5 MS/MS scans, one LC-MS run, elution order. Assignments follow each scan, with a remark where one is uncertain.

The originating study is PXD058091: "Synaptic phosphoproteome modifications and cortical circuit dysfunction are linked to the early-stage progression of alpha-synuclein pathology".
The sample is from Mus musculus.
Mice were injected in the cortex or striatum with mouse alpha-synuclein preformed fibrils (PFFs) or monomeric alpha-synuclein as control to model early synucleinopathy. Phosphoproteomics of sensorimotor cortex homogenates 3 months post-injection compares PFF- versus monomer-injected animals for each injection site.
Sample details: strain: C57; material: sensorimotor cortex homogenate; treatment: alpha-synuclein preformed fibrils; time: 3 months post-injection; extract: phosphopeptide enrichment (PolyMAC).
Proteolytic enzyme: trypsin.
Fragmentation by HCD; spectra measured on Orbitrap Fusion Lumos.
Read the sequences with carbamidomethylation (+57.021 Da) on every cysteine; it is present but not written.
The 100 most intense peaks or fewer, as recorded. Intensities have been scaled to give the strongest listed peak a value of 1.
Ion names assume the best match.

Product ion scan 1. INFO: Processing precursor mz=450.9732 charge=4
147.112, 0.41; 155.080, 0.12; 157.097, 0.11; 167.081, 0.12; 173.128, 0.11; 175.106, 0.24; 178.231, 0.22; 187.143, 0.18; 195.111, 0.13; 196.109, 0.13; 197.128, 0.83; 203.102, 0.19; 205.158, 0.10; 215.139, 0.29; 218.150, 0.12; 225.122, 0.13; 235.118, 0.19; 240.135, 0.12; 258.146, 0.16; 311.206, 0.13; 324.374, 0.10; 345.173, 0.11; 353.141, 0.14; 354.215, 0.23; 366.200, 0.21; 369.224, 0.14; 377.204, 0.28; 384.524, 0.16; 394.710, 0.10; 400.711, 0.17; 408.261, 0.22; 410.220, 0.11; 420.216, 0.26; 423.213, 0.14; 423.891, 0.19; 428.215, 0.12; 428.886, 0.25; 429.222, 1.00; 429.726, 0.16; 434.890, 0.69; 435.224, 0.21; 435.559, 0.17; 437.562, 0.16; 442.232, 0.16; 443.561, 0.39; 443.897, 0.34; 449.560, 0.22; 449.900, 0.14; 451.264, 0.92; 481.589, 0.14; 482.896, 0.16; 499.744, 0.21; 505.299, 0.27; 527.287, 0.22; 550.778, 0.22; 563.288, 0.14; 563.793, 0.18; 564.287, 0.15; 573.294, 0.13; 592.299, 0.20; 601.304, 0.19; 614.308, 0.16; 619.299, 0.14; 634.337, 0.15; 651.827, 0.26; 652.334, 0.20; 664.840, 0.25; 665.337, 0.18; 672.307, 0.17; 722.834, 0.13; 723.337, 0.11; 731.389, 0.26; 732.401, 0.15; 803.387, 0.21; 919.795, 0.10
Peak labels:
y_1 +K	147.11
y_3 +TE	377.20
y_4 +K	505.30
y_5 +E	634.34
y_6 +P	731.39
y_6^2	366.20
y_11^2	672.31
y_12^2 +T	722.83
y_2-H2O	258.15
y_7-H3PO4^2	400.71
b_2-H2O	225.12
a_2	215.14
y_12^2 13C	723.34
ID: ELITTKDTS[Phospho]PEKTEK via the M+1 peak (good)
Elemental formula: C73H127N18O32P
Matched intensity: 17%
Backbone bonds with an ion: 7 of 14
Protein's organism: Mus musculus

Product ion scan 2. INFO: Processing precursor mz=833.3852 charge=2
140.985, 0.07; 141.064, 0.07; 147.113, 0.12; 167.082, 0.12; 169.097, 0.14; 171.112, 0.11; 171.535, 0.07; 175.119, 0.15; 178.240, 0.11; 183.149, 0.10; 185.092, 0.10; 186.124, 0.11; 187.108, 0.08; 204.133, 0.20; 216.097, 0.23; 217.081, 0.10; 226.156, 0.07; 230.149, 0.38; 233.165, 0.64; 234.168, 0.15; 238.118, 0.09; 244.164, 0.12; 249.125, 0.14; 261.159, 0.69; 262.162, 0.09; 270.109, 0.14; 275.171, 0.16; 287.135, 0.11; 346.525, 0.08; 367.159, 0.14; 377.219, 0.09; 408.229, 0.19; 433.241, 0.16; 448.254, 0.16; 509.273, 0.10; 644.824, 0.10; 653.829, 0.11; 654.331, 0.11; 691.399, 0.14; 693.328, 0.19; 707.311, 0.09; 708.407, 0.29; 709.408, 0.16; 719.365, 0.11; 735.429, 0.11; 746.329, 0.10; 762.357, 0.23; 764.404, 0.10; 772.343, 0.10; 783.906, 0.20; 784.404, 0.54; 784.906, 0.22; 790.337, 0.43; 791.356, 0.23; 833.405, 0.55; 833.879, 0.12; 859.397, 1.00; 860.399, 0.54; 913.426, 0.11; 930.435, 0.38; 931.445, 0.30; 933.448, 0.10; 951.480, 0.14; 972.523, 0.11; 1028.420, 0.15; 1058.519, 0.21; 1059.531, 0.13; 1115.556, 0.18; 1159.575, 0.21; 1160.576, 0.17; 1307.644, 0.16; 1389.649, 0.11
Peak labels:
y_1 +K	147.11
y_2 +G	204.13
y_3 +A	275.17
y_5 +GT	433.24
y_7 +ME	693.33
y_10 +APS[Phospho]	1028.42
b_2 +LF	261.16
b_3 +F	408.23
b_4 +T	509.27
b_6 +KA	708.41
y_2-H2O	186.12
y_2-NH3	187.11
y_9-H3PO4	859.40
y_10-H3PO4	930.44
y_11-H3PO4	1058.52
y_12-H3PO4	1159.58
y_13-H3PO4^2	653.83
a_2	233.17
parent-H3PO4^2	783.91
int(AP)	169.10
int(TK)	230.15
int(FT)	249.13
int(GTAG)	287.14
int(FTK)	377.22
int(FTKA)	448.25
a_2 13C	234.17
b_2 13C	262.16
y_13-H3PO4^2 13C	654.33
b_6 13C	709.41
parent-H3PO4^2 13C	784.40
parent-H3PO4^2 13C2	784.91
y_9-H3PO4 13C	860.40
y_10-H3PO4 13C	931.45
y_11-H3PO4 13C	1059.53
y_12-H3PO4 13C	1160.58
ID: LFFTKAPS[Phospho]MEGTAGK via the M+1 peak (good)
Elemental formula: C72H114N17O24PS
Matched intensity: 63%
Backbone bonds with an ion: 10 of 14
Protein's organism: Mus musculus

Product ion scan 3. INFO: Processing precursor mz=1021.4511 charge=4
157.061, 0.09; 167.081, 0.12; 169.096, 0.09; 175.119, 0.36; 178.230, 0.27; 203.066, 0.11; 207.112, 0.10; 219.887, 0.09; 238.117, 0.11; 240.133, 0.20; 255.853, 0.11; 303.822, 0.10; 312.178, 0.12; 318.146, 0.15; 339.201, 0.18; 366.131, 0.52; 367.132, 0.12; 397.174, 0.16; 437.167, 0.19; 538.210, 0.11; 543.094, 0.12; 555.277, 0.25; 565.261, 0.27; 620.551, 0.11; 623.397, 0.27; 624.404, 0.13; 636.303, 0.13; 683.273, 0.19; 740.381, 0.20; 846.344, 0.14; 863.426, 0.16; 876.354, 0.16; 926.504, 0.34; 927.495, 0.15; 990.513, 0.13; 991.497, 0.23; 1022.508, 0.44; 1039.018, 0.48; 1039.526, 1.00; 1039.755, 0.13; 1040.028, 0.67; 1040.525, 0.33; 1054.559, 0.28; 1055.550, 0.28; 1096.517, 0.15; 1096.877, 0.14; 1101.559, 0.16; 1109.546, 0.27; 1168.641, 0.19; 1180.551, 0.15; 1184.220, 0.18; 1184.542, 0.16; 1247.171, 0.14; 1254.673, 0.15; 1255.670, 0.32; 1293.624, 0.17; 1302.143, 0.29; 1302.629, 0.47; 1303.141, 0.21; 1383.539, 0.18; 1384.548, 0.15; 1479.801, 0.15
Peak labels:
y_1 +R	175.12
y_2 +H	312.18
y_5 +VVI	623.40
y_8 +TSD	926.50
y_9 +Q	1054.56
y_11 +SL	1254.67
y_18^2	990.51
y_19^2 +P	1039.02
b_2 +SD	203.07
b_3 +Y	366.13
b_4 +A	437.17
b_5 +T	538.21
b_6-H2O	683.27
int(AAP)	240.13
b_3 13C	367.13
y_5 13C	624.40
y_19^2 13C	1039.53
y_19^2 13C2	1040.03
y_19^2 13C3	1040.53
y_11 13C	1255.67
ID: SDYATYSNSNHAAPSSNAS[Phospho]PPEGFASHSLQTSDVVIHR via the M+1 peak (speculative); else SDYATYSNSNHAAPS[Phospho]SNASPPEGFASHSLQTSDVVIHR via the M+1 peak (speculative); else SDYATYSNS[Phospho]NHAAPSSNASPPEGFASHSLQTSDVVIHR via the M+1 peak (speculative); else SDYATYSNSNHAAPSS[Phospho]NASPPEGFASHSLQTSDVVIHR via the M+1 peak (speculative)
Localization is not certain.

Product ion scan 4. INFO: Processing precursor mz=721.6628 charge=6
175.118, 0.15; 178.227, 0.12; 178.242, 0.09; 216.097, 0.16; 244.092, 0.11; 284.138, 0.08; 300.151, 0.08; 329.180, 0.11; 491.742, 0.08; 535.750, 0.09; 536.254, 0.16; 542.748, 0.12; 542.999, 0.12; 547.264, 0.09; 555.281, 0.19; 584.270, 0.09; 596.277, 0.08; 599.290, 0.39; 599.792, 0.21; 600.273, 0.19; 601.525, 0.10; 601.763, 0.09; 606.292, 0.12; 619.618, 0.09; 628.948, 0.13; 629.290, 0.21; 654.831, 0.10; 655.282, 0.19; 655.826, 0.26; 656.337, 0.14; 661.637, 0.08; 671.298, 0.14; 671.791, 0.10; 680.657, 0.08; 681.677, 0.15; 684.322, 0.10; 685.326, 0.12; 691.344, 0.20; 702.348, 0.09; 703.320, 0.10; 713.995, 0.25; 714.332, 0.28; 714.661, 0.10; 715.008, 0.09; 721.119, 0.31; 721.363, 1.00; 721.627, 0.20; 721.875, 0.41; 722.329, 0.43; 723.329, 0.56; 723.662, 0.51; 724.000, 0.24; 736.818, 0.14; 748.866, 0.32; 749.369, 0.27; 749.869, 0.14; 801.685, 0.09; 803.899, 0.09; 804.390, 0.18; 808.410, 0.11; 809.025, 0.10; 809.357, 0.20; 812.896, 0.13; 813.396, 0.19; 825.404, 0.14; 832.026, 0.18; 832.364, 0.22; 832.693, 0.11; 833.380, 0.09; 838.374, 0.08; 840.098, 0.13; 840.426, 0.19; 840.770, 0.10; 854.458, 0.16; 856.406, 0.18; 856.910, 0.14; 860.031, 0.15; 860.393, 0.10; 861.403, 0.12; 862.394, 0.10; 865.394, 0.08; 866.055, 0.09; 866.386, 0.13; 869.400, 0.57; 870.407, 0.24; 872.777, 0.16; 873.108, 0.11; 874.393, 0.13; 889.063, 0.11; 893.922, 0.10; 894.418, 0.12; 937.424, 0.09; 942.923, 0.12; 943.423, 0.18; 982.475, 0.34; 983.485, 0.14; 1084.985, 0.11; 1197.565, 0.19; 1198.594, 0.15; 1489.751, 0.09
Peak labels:
y_1 +R	175.12
y_4 +GWH	555.28
y_5 +E	684.32
y_7 +GQ	869.40
y_8 +L	982.48
y_8^2	491.74
y_10 +SQ	1197.57
y_10^2	599.29
y_11^2 +L	655.83
y_12^2 +A	691.34
y_13^2 +D	748.87
y_14^2 +Q	812.90
y_15^2 +S	856.41
b_11^2	655.28
b_15^2	874.39
b_16^2 +H	942.92
b_16^3	628.95
b_18^3 +PW	723.33
b_20^3 +PC	809.03
b_24^3	943.42
y_9-NH3^2	547.26
y_14-H2O^2	803.90
y_14-NH3^2	804.39
b_11-H3PO4^2	606.29
b_15-H3PO4^2	825.40
b_15-H2O^2	865.39
b_16-H3PO4^2	893.92
int(SQ)	216.10
int(QD)	244.09
int(PW)	284.14
int(LSQ)	329.18
y_10^2 13C	599.79
y_5 13C	685.33
b_18^3 13C	723.66
b_18^3 13C2	724.00
y_13^2 13C	749.37
y_13^2 13C2	749.87
b_20^3 13C	809.36
y_14^2 13C	813.40
y_15^2 13C	856.91
y_7 13C	870.41
b_16-H3PO4^2 13C	894.42
y_8 13C	983.49
ID: ARS[Phospho]ASQDRLEDVTTHHPWPCSTSQDALSQLGQEGWHR via the M+1 peak (tentative); else ARSAS[Phospho]QDRLEDVTTHHPWPCSTSQDALSQLGQEGWHR via the M+1 peak (tentative)
Localization is not certain.
Protein's organism: Mus musculus

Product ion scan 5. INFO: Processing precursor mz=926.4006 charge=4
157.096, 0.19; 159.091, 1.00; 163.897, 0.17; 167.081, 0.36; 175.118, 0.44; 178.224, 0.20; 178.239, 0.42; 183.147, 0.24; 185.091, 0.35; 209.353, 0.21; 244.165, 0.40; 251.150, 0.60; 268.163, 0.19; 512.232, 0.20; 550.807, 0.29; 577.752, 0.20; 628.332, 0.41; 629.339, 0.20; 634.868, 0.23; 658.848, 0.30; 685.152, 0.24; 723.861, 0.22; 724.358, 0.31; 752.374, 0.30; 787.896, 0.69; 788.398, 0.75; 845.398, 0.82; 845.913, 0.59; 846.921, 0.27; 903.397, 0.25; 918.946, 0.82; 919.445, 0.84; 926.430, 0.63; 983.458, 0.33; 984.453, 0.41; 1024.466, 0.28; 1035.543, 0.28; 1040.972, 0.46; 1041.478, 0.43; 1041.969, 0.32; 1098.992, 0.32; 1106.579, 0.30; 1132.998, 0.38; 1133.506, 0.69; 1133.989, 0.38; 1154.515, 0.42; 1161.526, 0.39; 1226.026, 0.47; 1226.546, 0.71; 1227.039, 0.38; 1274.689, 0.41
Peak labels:
y_1 +R	175.12
y_10^2	550.81
y_12^2 +SE	658.85
y_14^2 +EE	787.90
y_15^2 +D	845.40
y_16^2 +F	918.95
y_17^2 +E	983.46
y_18^2 +D	1040.97
b_2 +LH	251.15
b_6	724.36
b_9 +GGW	1024.47
y_20-H3PO4^2	1133.00
y_21-H3PO4^2	1226.03
Imm-W	159.09
y_14^2 13C	788.40
y_16^2 13C	919.45
y_18^2 13C	1041.48
y_20-H3PO4^2 13C	1133.51
ID: LHKTEDGGWEWS[Phospho]DDEFDEESEEGRAAISQLR via the M+1 peak (good)
Elemental formula: C154H226N43O62P
Matched intensity: 48%
Backbone bonds with an ion: 11 of 30